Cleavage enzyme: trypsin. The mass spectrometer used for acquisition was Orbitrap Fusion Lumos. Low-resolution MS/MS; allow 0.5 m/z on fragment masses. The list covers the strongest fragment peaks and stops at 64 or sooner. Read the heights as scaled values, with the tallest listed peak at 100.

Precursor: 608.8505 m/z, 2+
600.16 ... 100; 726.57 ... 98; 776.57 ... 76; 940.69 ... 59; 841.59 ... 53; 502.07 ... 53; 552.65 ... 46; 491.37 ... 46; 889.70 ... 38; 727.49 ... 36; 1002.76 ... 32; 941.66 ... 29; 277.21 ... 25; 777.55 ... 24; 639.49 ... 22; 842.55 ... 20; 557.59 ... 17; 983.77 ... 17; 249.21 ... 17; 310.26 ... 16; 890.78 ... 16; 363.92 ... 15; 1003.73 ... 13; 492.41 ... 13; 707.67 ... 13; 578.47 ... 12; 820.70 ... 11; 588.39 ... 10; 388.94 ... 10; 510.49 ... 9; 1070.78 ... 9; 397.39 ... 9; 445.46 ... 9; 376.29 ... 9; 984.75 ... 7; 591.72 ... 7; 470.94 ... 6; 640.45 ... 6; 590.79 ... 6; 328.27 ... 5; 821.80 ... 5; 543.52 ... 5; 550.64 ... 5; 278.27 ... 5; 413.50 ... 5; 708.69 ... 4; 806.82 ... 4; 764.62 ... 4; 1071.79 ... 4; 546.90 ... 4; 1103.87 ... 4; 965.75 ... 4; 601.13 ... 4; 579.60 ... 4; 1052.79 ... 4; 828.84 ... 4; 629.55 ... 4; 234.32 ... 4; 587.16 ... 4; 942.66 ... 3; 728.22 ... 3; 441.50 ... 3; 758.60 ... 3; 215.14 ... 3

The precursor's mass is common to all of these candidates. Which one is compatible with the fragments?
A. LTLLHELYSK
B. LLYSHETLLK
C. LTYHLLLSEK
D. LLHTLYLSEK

Candidate A, LTLLHELYSK. Matched fragment ions of the b and y series: 21 for A, 3 for B, 8 for C and 9 for D.

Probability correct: 99%
Identified fragments: {"234.32": "y(2)", "397.39": "y(3)", "510.49": "y(4)", "639.49": "y(5)", "776.57": "y(6)", "388.94": "y(6)^2", "889.70": "y(7)", "445.46": "y(7)^2", "1002.76": "y(8)", "502.07": "y(8)^2", "1103.87": "y(9)", "552.65": "y(9)^2", "328.27": "b(3)", "441.50": "b(4)", "578.47": "b(5)", "707.67": "b(6)", "820.70": "b(7)", "983.77": "b(8)", "1070.78": "b(9)", "758.60": "y(6)-18", "310.26": "b(3)-18", "965.75": "b(8)-18", "1052.79": "b(9)-18", "413.50": "a(4)", "550.64": "a(5)", "600.16": "parent-18^2", "579.60": "b(5) 13C", "640.45": "y(5) 13C", "708.69": "b(6) 13C", "777.55": "y(6) 13C", "821.80": "b(7) 13C", "890.78": "y(7) 13C", "1003.73": "y(8) 13C", "1071.79": "b(9) 13C"}